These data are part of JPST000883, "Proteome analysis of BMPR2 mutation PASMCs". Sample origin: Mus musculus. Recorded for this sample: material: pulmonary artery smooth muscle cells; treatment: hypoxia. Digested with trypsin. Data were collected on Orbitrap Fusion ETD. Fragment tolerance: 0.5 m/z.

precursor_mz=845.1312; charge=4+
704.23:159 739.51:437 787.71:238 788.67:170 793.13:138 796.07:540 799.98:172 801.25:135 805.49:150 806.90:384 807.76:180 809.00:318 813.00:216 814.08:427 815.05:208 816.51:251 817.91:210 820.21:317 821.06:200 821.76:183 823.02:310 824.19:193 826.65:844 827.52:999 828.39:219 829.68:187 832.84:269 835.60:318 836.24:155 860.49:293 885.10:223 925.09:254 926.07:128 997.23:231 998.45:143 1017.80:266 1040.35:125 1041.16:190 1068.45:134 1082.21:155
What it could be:
1. EEGGENRDQAQEDAQEIADTPSGDKTSLETR as its M+1 isotope [70%]
Peak assignments: 796.07 [y15++], 739.51 [y14++], 860.49 [y16++], 1017.80 [y19++], 829.68 [b15++], 1082.21 [y20++], 1068.45 [b10-H2O or b30+++]